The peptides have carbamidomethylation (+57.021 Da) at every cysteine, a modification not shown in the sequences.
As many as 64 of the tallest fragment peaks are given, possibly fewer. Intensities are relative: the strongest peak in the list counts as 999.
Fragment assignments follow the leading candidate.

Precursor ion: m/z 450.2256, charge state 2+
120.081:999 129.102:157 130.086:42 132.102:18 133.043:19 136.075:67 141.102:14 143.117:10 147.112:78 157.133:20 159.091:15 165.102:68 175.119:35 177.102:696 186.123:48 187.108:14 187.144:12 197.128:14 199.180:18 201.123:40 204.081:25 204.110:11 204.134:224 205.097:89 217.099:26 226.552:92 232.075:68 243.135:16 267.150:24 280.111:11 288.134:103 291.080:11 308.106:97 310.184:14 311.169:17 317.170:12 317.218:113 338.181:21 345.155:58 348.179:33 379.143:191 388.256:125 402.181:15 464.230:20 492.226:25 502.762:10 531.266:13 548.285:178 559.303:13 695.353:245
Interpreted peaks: immonium F at 120.081, a2 at 177.102, y6 at 695.353, y2 at 204.134, int(FCA) at 379.143, y5 at 548.285, y1-H2O at 129.102, y4 at 388.256, y3 at 317.218, int(FC) at 308.106, b2 at 205.097, y1 at 147.112, int(CA) at 232.075, y2-H2O at 186.123, y1-NH3 at 130.086, y6(2+) at 348.179, int(FCAI) at 492.226, int(CA-CO) at 204.081, immonium C(cam) at 133.043, int(CAIG) at 402.181, y2-NH3 at 187.108, int(FC-CO) at 280.111
Sequences that fit:
1. GFFCAIGK 0.99
Modified residues: only the fixed ones | Formula: C42H62N10O10S | Theoretical neutral mass: 898.4371 Da | Precursor error: -0.5 ppm | Intensity explained: 82% | Bond coverage: 6 of 7 | Organism: Fervidobacterium pennivorans

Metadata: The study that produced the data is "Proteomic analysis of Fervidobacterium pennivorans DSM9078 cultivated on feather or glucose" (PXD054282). The specimen is from Fervidobacterium pennivorans DSM 9078. Recorded for this sample: strain: DSM 9078; genome: CP003260. The protein sample was treated with trypsin for digestion. Instrument of acquisition: Orbitrap Exploris 480.